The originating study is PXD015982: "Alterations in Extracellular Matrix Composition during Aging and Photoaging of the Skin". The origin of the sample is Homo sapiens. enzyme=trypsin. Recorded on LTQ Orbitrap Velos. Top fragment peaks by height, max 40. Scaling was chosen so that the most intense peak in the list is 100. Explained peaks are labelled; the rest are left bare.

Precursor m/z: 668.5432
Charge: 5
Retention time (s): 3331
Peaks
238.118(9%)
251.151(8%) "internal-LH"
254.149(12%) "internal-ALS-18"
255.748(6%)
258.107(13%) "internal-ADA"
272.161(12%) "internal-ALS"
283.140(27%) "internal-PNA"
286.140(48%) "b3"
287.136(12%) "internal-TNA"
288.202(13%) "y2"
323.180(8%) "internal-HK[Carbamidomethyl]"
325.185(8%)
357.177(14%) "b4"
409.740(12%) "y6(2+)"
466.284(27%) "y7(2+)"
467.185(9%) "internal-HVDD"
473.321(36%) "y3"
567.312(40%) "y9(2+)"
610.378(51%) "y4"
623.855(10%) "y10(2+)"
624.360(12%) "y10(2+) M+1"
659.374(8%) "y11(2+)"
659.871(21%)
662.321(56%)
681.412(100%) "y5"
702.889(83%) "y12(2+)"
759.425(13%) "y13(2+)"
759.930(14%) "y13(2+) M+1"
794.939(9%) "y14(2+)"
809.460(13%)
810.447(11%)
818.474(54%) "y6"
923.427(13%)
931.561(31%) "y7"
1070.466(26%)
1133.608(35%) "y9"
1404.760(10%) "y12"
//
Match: VADALTNAVAHVDDM[Oxidation]PNALSALSDLHAHK[Carbamidomethyl]LR
Estimated confidence: long shot, 20%
Other candidates: VADALTNAVAHVDDMP[Oxidation]NALSALSDLHAHK[Carbamidomethyl]LR [long shot, 10%]
Same sequence; the site is what is uncertain.